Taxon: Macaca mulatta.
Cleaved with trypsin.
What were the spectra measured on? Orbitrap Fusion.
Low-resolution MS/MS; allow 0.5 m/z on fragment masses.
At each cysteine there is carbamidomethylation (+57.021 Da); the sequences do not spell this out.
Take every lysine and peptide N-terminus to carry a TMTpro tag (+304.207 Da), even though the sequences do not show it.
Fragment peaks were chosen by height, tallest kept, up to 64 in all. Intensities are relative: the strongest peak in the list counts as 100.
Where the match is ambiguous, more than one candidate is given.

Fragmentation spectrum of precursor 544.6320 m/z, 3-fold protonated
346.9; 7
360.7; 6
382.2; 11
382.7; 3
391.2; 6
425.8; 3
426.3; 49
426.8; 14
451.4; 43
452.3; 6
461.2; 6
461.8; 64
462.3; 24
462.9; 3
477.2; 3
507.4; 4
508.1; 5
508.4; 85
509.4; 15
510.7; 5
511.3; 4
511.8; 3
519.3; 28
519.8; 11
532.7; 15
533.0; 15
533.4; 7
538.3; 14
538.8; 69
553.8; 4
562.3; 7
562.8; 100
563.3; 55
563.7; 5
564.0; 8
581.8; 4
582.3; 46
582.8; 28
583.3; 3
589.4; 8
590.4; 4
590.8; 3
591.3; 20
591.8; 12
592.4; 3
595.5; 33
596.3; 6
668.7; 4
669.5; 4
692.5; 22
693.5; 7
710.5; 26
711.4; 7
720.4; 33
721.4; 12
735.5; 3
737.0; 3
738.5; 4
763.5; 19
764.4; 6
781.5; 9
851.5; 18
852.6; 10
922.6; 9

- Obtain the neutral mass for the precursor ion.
  First m/z − 1.00728, then × 3: 1630.874 Da.

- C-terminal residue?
  K (lysine).

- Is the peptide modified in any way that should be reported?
  No.

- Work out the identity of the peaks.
  y1 +K at 451.4 | y2 +G at 508.4 | y3 +S at 595.5 | y4 +D at 710.5 | y5 +A at 781.5 | b3 +VAN at 589.4 | b4 +M at 720.4 | b5 +M at 851.5 | b5(2+) at 426.3 | b6 +A at 922.6 | b6(2+) at 461.8 | b7(2+) +D at 519.3 | b8(2+) +S at 562.8 | b9(2+) +G at 591.3 | y5-18 at 763.5 | y5-18(2+) at 382.2 | b9-18(2+) at 582.3 | y4-18 or a4 at 692.5 | prec-18(3+) at 538.8 | y1 iso1 at 452.3 | y2 iso1 at 509.4 | b3 iso1 at 590.4 | y3 iso1 at 596.3 | y4 iso1 at 711.4 | b4 iso1 at 721.4 | y5-18 iso1 at 764.4 | b5 iso1 at 852.6

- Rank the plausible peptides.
  VANMMADSGK (99%)